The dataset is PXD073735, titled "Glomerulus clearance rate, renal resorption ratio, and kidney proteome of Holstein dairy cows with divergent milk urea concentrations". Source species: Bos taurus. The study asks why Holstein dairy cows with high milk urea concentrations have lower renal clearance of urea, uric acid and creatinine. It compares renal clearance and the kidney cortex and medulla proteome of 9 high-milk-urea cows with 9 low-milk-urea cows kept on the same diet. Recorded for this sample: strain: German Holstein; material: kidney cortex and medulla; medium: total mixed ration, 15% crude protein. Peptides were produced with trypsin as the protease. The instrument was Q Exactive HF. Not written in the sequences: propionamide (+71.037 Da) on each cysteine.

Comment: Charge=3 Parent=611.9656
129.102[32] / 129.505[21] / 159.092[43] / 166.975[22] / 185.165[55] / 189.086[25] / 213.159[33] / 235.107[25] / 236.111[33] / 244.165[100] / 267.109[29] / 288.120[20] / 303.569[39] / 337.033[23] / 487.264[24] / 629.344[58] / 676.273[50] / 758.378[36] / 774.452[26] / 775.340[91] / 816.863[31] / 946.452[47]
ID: EHFDFVLTSEAAGWPK
P(correct): 0.99
Also possible: nothing close
Modified residues: none
Share of listed intensity explained: 75%
Backbone bonds with an ion: 8 of 15
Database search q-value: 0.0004
Protein: Haloacid dehalogenase-like hydrolase domain-containing protein 3 (HDHD3, Q5E9D6)
Protein positions: 152-167
Assignments:
| m/z | ion |
|---|---|
| 244.165 | y2 +PK |
| 487.264 | y4 +GW |
| 629.344 | y6 +AA |
| 758.378 | y7 +E |
| 946.452 | y9 +TS |
| 267.109 | b2 +EH |
| 676.273 | b5 +FDF |
| 775.340 | b6 +V |
| 129.102 | y1-H2O |
| 185.165 | internal-VL-CO |
| 189.086 | internal-TS |
| 213.159 | internal-VL |
| 288.120 | internal-SEA |
| 159.092 | imm W |